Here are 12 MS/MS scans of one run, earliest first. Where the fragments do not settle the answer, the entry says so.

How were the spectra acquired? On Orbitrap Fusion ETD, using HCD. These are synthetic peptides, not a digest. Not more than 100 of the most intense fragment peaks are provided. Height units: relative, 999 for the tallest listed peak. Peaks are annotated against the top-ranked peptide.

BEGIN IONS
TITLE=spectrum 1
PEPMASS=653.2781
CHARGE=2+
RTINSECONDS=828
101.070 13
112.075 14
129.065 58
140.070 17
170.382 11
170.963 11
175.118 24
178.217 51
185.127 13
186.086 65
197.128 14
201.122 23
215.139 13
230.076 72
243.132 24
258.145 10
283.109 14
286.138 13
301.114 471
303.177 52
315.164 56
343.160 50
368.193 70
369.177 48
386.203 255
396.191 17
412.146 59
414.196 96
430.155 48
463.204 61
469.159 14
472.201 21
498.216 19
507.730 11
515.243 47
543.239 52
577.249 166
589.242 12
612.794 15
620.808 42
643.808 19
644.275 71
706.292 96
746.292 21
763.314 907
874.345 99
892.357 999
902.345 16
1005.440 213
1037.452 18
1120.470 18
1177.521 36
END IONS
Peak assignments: 101.07: a2, 129.07: b2, 175.12: y1, 186.09: b3, 215.14: IE-28 internal, 230.08: GGD internal, 243.13: IE internal, 286.14: GDI internal, 301.11: b4, 303.18: y3, 343.16: GGDI internal, 386.20: a5, 396.19: b5-18, 414.20: b5, 430.16: EGEN internal, 463.20: y4, 515.24: a6, 543.24: b6, 577.25: y5, 589.24: y11(2+), 644.28: p-18(2+), 706.29: y6, 746.29: y7-17, 763.31: y7, 874.35: y8-18, 892.36: y8, 1005.44: y9, 1120.47: y10
Shortlist: {"AGGDIEGENC(cam)GAR": "99%"}

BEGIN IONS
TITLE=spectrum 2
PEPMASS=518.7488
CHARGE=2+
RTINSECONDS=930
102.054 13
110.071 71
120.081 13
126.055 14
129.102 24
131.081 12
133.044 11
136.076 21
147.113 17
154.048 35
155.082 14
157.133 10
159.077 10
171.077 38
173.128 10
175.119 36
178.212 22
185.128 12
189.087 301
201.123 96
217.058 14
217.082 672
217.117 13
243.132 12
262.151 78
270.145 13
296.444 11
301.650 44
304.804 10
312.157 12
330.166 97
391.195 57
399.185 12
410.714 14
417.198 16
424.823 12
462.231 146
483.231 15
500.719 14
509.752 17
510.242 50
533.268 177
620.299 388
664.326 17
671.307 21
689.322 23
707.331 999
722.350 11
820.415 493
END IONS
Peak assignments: 102.05: imm. E, 131.08: SA-28 internal, 159.08: SA internal, 173.13: IS-28 internal, 175.12: y1, 189.09: a2, 201.12: IS internal, 217.08: b2, 243.13: EI internal, 262.15: y2, 301.65: y6-18(2+), 312.16: b3-18, 330.17: b3, 391.20: y3, 399.19: b4-18, 410.71: y8(2+), 417.20: b4, 462.23: y4, 533.27: y5, 620.30: y6, 689.32: y7-18, 707.33: y7, 820.42: y8
Shortlist: {"SEISSAAESR": "99%"}

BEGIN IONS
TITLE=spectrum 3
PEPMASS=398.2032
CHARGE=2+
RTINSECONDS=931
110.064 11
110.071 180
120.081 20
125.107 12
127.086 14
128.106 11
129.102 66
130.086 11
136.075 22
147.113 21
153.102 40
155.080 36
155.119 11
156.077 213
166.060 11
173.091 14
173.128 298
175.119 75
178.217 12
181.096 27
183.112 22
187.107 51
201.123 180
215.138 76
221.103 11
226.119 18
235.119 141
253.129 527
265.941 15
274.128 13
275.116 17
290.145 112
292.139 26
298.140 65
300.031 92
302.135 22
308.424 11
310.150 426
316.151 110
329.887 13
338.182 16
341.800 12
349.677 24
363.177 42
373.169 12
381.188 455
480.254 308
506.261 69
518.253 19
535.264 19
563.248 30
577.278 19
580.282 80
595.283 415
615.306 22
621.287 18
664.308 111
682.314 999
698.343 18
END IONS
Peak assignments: 110.07: imm. H, 127.09: GP-28 internal, 155.08: GP internal, 156.08: y1, 173.13: a2, 183.11: b2-18, 201.12: b2, 226.12: AGP internal, 235.12: y2-18, 253.13: y2, 292.14: y3-18, 302.14: SDV internal, 310.15: y3, 316.15: b3, 363.18: y4-18, 373.17: SDVA internal, 381.19: y4, 480.25: y5, 595.28: y6, 664.31: y7-18, 682.31: y7
Shortlist: {"ISDVAGPH": "99%"}

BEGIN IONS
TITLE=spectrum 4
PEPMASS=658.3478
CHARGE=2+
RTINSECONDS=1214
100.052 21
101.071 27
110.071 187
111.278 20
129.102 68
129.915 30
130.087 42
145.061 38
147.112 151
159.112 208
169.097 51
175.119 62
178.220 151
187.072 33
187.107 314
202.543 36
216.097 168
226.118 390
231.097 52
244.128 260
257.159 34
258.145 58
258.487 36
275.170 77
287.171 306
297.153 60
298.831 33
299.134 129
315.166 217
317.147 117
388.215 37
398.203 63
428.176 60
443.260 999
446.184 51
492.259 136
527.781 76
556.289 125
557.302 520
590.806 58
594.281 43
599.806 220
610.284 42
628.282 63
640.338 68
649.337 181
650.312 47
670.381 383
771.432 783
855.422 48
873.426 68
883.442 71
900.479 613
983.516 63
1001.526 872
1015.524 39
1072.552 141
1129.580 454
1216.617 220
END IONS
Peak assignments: 101.07: imm. Q, 129.10: y1-18, 130.09: y1-17, 145.06: SG internal, 147.11: y1, 159.11: a2, 169.10: b2-18, 187.11: b2, 216.10: SGA internal, 226.12: b3-18, 231.10: TE internal, 244.13: b3, 257.16: y2-18, 258.15: y2-17, 275.17: y2, 287.17: a4, 297.15: b4-18, 315.17: b4, 317.15: SGAT internal, 398.20: b5-18, 443.26: y4, 492.26: y9-18(2+), 527.78: y10-18(2+), 556.29: y11-18(2+), 557.30: y5, 599.81: y12-18(2+), 649.34: p-18(2+), 670.38: y6, 771.43: y7, 855.42: b9-18, 873.43: b9, 883.44: y8-17, 900.48: y8, 983.52: y9-18, 1001.53: y9, 1072.55: y10, 1129.58: y11, 1216.62: y12
Shortlist: {"VSGATETLNPAQK": "99%"}

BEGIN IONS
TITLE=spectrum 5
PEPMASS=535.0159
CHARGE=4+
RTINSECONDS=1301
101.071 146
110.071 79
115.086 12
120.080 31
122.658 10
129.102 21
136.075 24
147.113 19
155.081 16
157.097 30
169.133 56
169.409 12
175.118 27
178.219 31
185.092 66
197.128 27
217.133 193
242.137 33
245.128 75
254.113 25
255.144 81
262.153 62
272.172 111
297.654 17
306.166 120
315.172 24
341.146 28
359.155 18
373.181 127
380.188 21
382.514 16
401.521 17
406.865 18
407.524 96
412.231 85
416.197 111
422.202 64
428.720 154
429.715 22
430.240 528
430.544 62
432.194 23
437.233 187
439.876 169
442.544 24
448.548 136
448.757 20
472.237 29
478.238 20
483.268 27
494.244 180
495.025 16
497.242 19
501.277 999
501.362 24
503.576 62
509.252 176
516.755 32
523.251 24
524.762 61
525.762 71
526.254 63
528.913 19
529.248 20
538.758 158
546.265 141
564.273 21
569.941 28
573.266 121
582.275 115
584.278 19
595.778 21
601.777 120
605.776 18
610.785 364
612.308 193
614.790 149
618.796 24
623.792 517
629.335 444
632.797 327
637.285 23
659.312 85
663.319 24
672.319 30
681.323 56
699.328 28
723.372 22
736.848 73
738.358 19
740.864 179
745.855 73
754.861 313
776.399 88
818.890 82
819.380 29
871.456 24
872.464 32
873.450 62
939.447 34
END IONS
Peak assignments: 101.07: imm. Q, 110.07: imm. H, 120.08: imm. F, 157.10: a2, 175.12: y1, 185.09: b2, 217.13: PF-28 internal, 242.14: y5-18(2+), 245.13: PF internal, 254.11: b3-18, 255.14: y2-17, 272.17: y2, 306.17: y6-18(2+), 315.17: y6(2+), 341.15: b4-18, 359.16: b4, 373.18: PFQ internal, 380.19: y7-17(2+), 412.23: y4-18, 422.20: b13(3+), 428.72: y8-17(2+), 430.24: y4, 437.23: y8(2+), 472.24: b5, 483.27: y5-18, 501.28: y5, 503.58: b15(3+), 538.76: b11(2+), 546.27: b16(3+), 569.94: b17(3+), 573.27: b12-18(2+), 582.28: b12(2+), 612.31: y6-17, 623.79: b13-18(2+), 629.34: y6, 632.80: b13(2+), 672.32: b14-18(2+), 681.32: b14(2+), 745.86: b15-18(2+), 754.86: b15(2+), 776.40: y7, 818.89: b16(2+), 819.38: b16(2+) M+1, 873.45: y8, 939.45: b10
Shortlist: {"PSSSLSSGHVHSTPFQAGTPR": "99%"}

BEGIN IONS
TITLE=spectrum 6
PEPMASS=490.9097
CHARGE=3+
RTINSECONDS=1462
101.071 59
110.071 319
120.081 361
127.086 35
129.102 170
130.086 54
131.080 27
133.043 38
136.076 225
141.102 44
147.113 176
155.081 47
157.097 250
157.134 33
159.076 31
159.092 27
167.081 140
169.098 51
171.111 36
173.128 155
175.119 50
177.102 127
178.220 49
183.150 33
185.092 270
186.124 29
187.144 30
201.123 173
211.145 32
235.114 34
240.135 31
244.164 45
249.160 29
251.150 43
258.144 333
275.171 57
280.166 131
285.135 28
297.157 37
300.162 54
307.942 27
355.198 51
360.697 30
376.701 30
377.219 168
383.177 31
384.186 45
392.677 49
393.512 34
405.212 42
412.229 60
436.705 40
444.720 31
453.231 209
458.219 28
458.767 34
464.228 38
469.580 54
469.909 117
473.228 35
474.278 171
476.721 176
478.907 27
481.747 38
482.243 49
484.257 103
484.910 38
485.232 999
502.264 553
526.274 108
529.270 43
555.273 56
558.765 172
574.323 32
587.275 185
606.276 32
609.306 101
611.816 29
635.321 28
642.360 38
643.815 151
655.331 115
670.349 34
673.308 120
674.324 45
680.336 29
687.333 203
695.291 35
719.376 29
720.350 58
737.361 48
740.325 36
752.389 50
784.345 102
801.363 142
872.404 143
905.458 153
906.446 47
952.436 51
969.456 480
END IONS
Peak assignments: 101.07: imm. Q, 110.07: imm. H, 120.08: imm. F, 129.10: y1-18, 130.09: y1-17, 141.10: PA-28 internal, 147.11: y1, 157.10: a2, 167.08: b2-18, 169.10: PA internal, 171.11: LG internal, 173.13: SL-28 internal, 185.09: b2, 201.12: SL internal, 258.14: y2-17, 275.17: y2, 280.17: b3-18, 297.16: PAQ internal, 355.20: b4, 392.68: y6-17(2+), 405.21: SLGF internal, 412.23: y3, 436.71: y7(2+), 453.23: y8-64(2+), 469.58: p-64(3+), 476.72: y8-17(2+), 484.26: b5-18, 484.91: p-18(3+), 485.23: y8(2+), 502.26: b5, 526.27: y4, 555.27: y10-64(2+), 558.77: y9(2+), 587.28: y10(2+), 609.31: y5-64, 611.82: y11-64(2+), 642.36: a7, 643.82: y11(2+), 655.33: y12-64(2+), 670.35: b7, 673.31: y5, 687.33: y12(2+), 695.29: PAQM(ox)NH internal, 737.36: y6-64, 784.35: y6-17, 801.36: y6, 872.40: y7, 905.46: y8-64, 906.45: y8-64 M+1, 952.44: y8-17, 969.46: y8
Shortlist: {"PSLGFPAQM(ox)NHQK": "99%"}

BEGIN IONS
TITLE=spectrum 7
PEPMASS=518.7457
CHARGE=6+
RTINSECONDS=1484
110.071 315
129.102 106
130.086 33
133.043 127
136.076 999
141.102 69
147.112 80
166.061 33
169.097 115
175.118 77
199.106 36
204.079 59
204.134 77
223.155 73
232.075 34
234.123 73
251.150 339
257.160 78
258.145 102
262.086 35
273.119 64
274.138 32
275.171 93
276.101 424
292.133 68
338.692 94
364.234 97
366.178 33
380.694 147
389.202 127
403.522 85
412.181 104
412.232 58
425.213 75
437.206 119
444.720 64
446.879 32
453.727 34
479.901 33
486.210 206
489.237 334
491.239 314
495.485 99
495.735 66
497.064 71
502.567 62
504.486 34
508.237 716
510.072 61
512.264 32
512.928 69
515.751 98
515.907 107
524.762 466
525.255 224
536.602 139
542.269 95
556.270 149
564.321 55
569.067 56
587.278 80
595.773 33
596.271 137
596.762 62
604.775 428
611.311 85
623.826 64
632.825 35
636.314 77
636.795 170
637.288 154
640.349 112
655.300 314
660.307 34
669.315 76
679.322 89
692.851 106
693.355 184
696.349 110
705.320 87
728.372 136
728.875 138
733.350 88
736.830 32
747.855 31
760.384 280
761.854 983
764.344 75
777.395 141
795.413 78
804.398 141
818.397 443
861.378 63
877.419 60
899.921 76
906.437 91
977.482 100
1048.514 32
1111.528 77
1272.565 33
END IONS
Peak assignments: 110.07: imm. H, 129.10: y1-18, 130.09: y1-17, 133.04: imm. C(cam), 136.08: imm. Y, 147.11: y1, 204.08: C(cam)A-28 internal, 223.16: a2, 232.08: C(cam)A internal, 251.15: b2, 257.16: y2-18, 258.15: y2-17, 262.09: TC(cam) internal, 275.17: y2, 364.23: b3, 366.18: HDL internal, 380.69: y6-17(2+), 389.20: y6(2+), 412.18: PEQG internal, 412.23: y3, 437.21: b8(2+), 444.72: y7-18(2+), 453.73: y7(2+), 489.24: y8(2+), 508.24: b14(3+), 515.75: p-18(6+), 515.91: p-17(6+), 524.76: y9(2+), 525.26: y9(2+) M+1, 556.27: b10(2+), 564.32: b5, 596.27: y10-17(2+), 640.35: y5, 655.30: y11(2+), 660.31: b12-18(2+), 669.32: b12(2+), 733.35: b13(2+), 736.83: y12(2+), 760.38: y6-17, 761.85: b14(2+), 777.40: y6, 818.40: b15(2+), 899.92: b16(2+), 906.44: y7, 977.48: y8, 1048.51: y9, 1111.53: b10, 1272.57: y22(2+)
Shortlist: {"LHLAEHDGTHPEQGLYTC(cam)AAEHDLHQK": "99%"}

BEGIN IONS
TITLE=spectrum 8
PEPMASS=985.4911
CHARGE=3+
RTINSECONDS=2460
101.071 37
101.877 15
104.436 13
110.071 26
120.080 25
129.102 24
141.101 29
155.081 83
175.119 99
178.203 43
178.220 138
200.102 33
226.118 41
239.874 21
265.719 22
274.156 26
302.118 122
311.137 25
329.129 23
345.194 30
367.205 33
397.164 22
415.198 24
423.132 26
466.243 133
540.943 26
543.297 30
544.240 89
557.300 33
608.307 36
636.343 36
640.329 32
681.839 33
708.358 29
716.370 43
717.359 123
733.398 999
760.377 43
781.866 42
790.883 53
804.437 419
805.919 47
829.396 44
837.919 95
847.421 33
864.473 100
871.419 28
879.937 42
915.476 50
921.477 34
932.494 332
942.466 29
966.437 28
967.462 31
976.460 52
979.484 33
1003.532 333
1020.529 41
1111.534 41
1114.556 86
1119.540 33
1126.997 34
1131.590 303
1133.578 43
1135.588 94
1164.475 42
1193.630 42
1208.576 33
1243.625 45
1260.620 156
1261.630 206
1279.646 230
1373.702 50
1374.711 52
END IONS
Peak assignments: 101.07: imm. Q, 110.07: imm. H, 120.08: imm. F, 141.10: a2, 155.08: PG internal, 175.12: y1, 200.10: QA internal, 226.12: b3, 302.12: PGM(ox) internal, 367.21: y6(2+), 415.20: PGM(ox)L internal, 466.24: y3, 543.30: PGFLQ internal, 544.24: PGM(ox)LE internal, 636.34: y5, 640.33: b13(2+), 708.36: b15-18(2+), 716.37: y6-17, 717.36: b15(2+), 733.40: y6, 781.87: b16-18(2+), 790.88: b16(2+), 804.44: y7, 805.92: y15-64(2+), 829.40: y15-17(2+), 837.92: y15(2+), 847.42: b17(2+), 864.47: b8, 915.48: y8-17, 921.48: b9, 932.49: y8, 967.46: y18(2+), 979.48: p-17(3+), 1003.53: y9, 1114.56: y10-17, 1131.59: y10, 1135.59: b11, 1243.63: y11-17, 1260.62: y11, 1261.63: b13-18, 1279.65: b13, 1373.70: y12, 1374.71: y12 M+1
Shortlist: {"APGFLQLHGVDGSPGM(ox)LEQAQAPGLYQR at M+1": "90%"}

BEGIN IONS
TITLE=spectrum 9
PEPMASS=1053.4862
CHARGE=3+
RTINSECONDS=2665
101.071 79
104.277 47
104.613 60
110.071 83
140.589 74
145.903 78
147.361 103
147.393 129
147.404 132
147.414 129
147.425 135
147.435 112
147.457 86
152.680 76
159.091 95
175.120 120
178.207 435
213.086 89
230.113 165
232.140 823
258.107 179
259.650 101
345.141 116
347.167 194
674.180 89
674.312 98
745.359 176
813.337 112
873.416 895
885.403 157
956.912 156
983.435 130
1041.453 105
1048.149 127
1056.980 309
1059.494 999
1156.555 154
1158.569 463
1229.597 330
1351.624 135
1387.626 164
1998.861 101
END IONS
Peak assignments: 101.07: a1, 110.07: imm. H, 159.09: imm. W, 175.12: y1, 230.11: a2, 232.14: y2, 258.11: b2, 345.14: b3, 347.17: y3, 674.31: y6, 745.36: y7, 873.42: y9, 956.91: b18-17(2+), 1041.45: b20-18(2+), 1056.98: y20(2+), 1059.49: y10, 1158.57: y11, 1229.60: y12
Shortlist: {"QESLGSESEVGWTHMEAAAVWGAAQQAN(deam)GR": "90%"}

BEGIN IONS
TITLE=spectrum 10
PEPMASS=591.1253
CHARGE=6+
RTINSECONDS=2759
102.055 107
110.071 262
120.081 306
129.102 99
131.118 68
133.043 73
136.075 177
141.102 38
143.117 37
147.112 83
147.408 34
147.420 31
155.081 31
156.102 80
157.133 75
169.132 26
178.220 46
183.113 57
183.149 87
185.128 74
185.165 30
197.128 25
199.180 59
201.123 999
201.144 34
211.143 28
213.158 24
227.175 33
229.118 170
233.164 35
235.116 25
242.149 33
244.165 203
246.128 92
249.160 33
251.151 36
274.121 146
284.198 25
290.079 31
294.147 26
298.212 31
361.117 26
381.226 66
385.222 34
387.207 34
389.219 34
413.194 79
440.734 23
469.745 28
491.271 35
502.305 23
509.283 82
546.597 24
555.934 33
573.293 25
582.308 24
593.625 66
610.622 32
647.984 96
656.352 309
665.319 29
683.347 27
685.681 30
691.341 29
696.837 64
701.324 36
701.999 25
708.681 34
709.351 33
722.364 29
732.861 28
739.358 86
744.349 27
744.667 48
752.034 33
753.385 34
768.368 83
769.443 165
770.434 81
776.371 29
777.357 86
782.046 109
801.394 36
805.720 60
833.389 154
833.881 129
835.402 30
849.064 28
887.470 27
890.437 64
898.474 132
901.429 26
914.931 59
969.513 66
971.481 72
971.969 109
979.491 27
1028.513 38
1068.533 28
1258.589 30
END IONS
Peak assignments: 102.06: imm. E, 110.07: imm. H, 120.08: imm. F, 129.10: y1-18, 133.04: imm. C(cam), 136.08: imm. Y, 147.11: y1, 185.17: LV-28 internal, 199.18: IL-28 internal, 201.12: a2, 213.16: LV internal, 227.18: IL internal, 229.12: b2, 235.12: HP internal, 244.17: y2, 246.13: LC(cam)-28 internal, 251.15: IH internal, 274.12: LC(cam) internal, 290.08: C(cam)E internal, 361.12: C(cam)EA internal, 381.23: y3, 385.22: y6(2+), 387.21: ILC(cam) internal, 389.22: LFQ internal, 413.19: FQH internal, 440.73: y7-18(2+), 491.27: y4-18, 509.28: y4, 656.35: y5, 768.37: PEQHIY internal, 769.44: y6, 770.43: y6 M+1, 898.47: y7, 969.51: y8, 1258.59: y10
Shortlist: {"DILC(cam)LVEHN(deam)GIHPEQHIYIC(cam)EAELFQHPK at M+1": "70%", "DILC(cam)LVEHNGIHPEQHIYIC(cam)EAELFQHPK at M+2": "15%"}

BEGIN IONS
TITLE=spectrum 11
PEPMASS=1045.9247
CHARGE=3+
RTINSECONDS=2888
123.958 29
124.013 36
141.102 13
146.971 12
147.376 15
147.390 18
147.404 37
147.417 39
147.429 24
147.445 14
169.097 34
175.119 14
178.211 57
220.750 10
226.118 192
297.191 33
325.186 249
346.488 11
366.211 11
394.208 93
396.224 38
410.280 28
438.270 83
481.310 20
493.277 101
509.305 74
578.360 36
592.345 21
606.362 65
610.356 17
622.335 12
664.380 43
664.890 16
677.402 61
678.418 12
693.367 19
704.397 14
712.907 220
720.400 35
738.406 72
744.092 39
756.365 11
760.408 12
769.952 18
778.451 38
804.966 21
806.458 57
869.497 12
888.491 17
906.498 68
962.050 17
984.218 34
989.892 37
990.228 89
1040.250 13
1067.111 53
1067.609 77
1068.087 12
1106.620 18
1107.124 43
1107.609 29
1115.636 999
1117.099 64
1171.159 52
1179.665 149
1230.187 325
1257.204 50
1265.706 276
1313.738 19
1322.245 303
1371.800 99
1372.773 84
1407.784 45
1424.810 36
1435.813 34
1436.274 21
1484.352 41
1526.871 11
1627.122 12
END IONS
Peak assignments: 141.10: a2, 169.10: b2, 175.12: y1, 226.12: PQ internal, 325.19: PQV internal, 366.21: a4, 394.21: b4, 396.22: APQV internal, 438.27: PQVL internal, 493.28: b5, 509.31: PQVLA internal, 578.36: a6, 606.36: b6, 610.36: PQVLAT internal, 622.34: PPLWQ internal, 664.38: y12(2+), 664.89: y12(2+) M+1, 677.40: b7, 693.37: PPLWQA internal, 704.40: y13-17(2+), 712.91: y13(2+), 778.45: b8, 804.97: y15(2+), 888.49: b9-18, 906.50: b9, 962.05: y17(2+), 989.89: y27(3+), 990.23: y27(3+) M+1, 1040.25: p-17(3+), 1067.11: y19(2+), 1067.61: y19(2+) M+1, 1107.12: y20-17(2+), 1107.61: y20-17(2+) M+1, 1115.64: y20(2+), 1171.16: y21-17(2+), 1179.67: y21(2+), 1230.19: y22(2+), 1257.20: y23-17(2+), 1265.71: y23(2+), 1313.74: y24-17(2+), 1322.25: y24(2+), 1371.80: y25(2+), 1372.77: b26-18(2+), 1407.78: y13-17, 1424.81: y13, 1435.81: y26(2+), 1484.35: y27(2+)
Shortlist: {"PAPQVLATQPPLWQALPPPPPLRQAPQAR": "99%"}

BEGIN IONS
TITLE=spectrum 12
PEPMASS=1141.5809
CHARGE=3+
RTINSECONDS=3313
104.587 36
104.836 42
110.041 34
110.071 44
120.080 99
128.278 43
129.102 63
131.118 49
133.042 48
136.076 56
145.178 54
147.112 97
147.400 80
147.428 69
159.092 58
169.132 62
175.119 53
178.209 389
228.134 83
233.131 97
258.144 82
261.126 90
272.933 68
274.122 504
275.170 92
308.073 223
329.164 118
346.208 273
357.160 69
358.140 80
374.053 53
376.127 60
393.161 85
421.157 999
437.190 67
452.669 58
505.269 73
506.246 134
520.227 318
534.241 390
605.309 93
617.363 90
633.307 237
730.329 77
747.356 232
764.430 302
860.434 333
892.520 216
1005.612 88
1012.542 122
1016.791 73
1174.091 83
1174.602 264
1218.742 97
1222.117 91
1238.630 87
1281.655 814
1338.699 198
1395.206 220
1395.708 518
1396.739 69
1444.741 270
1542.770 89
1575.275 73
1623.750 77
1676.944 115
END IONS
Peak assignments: 120.08: imm. F, 129.10: y1-18, 133.04: imm. C(cam), 136.08: imm. Y, 147.11: y1, 228.13: NI internal, 233.13: M(ox)I-28 internal, 258.14: y2-17, 261.13: M(ox)I internal, 274.12: b2, 275.17: y2, 308.07: C(cam)M(ox) internal, 346.21: y3, 357.16: b3-64, 376.13: SQC(cam) internal, 393.16: a3, 421.16: b3, 437.19: C(cam)YL internal, 506.25: a4, 520.23: C(cam)M(ox)IV internal, 534.24: b4, 605.31: a5, 617.36: y6, 633.31: b5, 730.33: b6-17, 747.36: b6, 764.43: y7, 860.43: b7, 892.52: y8, 1005.61: y9, 1012.54: y18(2+), 1174.09: y20(2+), 1174.60: y20(2+) M+1, 1281.66: y22(2+), 1395.21: y24(2+), 1395.71: y24(2+) M+1, 1444.74: y25(2+), 1676.94: y15
Shortlist: {"IC(cam)M(ox)IVNISQC(cam)YLAYDETLNVLKFSAIAQK at M+1": "99%"}